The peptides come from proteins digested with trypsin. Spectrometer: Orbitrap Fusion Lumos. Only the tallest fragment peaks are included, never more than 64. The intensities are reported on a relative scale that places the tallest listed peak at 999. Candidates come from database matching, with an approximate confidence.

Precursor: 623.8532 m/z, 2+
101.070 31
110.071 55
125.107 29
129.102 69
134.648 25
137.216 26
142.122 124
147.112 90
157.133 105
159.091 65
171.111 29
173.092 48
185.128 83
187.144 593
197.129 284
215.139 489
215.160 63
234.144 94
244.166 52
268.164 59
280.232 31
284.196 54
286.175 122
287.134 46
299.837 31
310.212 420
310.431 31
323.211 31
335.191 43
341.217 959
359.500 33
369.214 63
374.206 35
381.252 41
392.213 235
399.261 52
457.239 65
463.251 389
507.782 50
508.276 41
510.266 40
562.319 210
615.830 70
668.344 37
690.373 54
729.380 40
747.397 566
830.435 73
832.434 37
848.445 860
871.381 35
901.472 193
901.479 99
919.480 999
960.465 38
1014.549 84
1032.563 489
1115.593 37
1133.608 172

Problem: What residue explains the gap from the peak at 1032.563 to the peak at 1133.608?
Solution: Gap 101.045: threonine (T), residue mass 101.048.

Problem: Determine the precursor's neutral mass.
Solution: Applying (m/z − 1.00728) × 2 yields 1245.692 Da.

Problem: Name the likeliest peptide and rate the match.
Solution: ITIATGQVAGTSK, probability 0.99

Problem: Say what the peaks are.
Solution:
* 101.070 = immonium Q
* 129.102 = y1-18
* 147.112 = y1
* 157.133 = int. IA-28
* 171.111 = int. VA
* 173.092 = int. AT
* 185.128 = int. IA
* 187.144 = a2
* 197.129 = b2-18
* 215.139 = b2
* 234.144 = y2
* 268.164 = int. TIA-18
* 286.175 = int. TIA
* 287.134 = int. TGQ
* 310.212 = b3-18
* 335.191 = y3
* 374.206 = y8^2
* 381.252 = b4-18
* 392.213 = y4
* 399.261 = b4
* 463.251 = y5
* 507.782 = y11-18^2
* 508.276 = y11-17^2
* 562.319 = y6
* 690.373 = y7
* 729.380 = y8-18
* 747.397 = y8
* 830.435 = y9-18
* 848.445 = y9
* 901.472 = y10-18
* 919.480 = y10
* 1014.549 = y11-18
* 1032.563 = y11
* 1115.593 = y12-18
* 1133.608 = y12

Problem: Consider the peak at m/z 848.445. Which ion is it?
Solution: That peak, m/z 848.445, is y9: the last 9 residues (TGQVAGTSK), charge 1+.